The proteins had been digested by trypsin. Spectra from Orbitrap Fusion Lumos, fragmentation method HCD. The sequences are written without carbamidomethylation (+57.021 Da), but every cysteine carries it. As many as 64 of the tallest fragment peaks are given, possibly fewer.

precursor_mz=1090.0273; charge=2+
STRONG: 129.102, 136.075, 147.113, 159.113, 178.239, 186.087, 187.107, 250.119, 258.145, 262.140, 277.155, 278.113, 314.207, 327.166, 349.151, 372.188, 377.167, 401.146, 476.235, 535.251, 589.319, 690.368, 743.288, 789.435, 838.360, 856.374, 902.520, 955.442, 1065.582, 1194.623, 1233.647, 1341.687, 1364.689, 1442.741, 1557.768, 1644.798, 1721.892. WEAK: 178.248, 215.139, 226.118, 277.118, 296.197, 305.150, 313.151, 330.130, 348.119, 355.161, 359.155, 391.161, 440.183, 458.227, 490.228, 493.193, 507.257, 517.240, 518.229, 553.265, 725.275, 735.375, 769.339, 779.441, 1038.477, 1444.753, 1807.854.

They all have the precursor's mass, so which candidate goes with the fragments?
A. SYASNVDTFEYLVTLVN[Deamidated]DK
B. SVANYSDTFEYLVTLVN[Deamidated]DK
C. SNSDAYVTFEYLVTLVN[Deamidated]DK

Choice B (SVANYSDTFEYLVTLVN[Deamidated]DK).

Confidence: 99%
Marked peaks: 377.167 [y3+], 690.368 [y6+], 262.140 [y2+], 187.107 [b2+], 159.113 [a2+], 476.235 [y4+], 589.319 [y5+], 789.435 [y7+], 186.087 [int. AN], 1065.582 [y9+], 1644.798 [y14+], 258.145 [b3+], 535.251 [b5+], 372.188 [b4+], 902.520 [y8+], 136.075 [imm(Y)], 250.119 [int. NY-CO], 1341.687 [y11+], 147.113 [y1+], 1194.623 [y10+], 129.102 [y1-H2O+], 277.155 [int. YL], 1557.768 [y13+], 1442.741 [y12+], 349.151 [int. ANY], 278.113 [int. NY], 314.207 [int. LVT], 838.360 [b8+], 518.229 [b5-NH3+], 296.197 [int. LVT-H2O], 1807.854 [y15+], 330.130 [int. VN[Deamidated]D], 458.227 [y4-H2O+], 277.118 [int. FE], 440.183 [int. FEY], 215.139 [int. TL], 355.161 [b4-NH3+], 517.240 [b5-H2O+], 553.265 [int. FEYL], 507.257 [a5+], 493.193 [int. DTFE], 359.155 [y3-H2O+]